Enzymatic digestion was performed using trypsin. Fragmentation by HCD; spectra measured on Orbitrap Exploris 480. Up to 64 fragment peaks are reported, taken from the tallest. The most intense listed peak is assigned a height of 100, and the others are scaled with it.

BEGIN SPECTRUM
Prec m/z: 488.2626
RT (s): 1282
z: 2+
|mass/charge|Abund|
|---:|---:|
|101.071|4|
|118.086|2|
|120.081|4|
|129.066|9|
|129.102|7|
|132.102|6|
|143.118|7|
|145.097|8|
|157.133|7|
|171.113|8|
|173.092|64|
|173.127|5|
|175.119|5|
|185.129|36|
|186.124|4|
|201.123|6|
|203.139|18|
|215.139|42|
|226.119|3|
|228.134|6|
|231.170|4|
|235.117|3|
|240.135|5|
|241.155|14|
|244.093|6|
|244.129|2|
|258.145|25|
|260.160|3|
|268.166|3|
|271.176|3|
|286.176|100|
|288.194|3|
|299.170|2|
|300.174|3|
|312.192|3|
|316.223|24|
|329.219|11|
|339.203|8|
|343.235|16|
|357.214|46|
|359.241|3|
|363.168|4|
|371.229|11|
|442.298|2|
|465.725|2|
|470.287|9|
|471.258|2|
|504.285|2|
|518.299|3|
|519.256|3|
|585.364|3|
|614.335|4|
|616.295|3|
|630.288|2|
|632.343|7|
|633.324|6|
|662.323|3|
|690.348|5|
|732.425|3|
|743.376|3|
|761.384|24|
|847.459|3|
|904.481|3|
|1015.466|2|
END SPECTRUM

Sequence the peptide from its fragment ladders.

Precursor at m/z 488.2626 and 2+, hence neutral mass 974.511 Da.

Series: y; read from: C-terminus; start: water plus a proton (19.018):
y1 118.086: +99.068 = V
y2 215.139: +97.053 = P
y(n) 585.364: +370.225 = a gap, left open
y(n) 732.425: +147.061 = F
y(n) 847.459: +115.034 = D
y(n) 904.481: +57.022 = G
What remains between the final y ion and the whole peptide (MH+)? 71.04 = A

The b-ion series, read from the N-terminus, with a start of 1.007 (one proton):
b(n) 129.066: +128.059 = a gap, perhaps Q, or A + G
b(n) 244.093: +115.027 = D
b(n) 519.256: +275.163 = a gap, perhaps F + K
b(n) 632.343: +113.087 = L/I
b(n) 761.384: +129.041 = E
From the final b ion to the whole peptide (MH+ minus water): 196.12 = a gap, perhaps P + V

The complement of y 585.364 lies 128.09 from b 519.256: K

Matched peptide: AGDFKIEPV. Calculated mass: 974.507 Da. These steps cannot tell L from I.

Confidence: near certain
Peak annotations: 101.071 = a2+; 118.086 = y1+; 120.081 = F immonium; 129.066 = b2+; 215.139 = y2+; 244.093 = b3+; 519.256 = b5+; 585.364 = y5+; 614.335 = b6-H2O+; 632.343 = b6+; 732.425 = y6+; 743.376 = b7-H2O+; 761.384 = b7+; 847.459 = y7+; 904.481 = y8+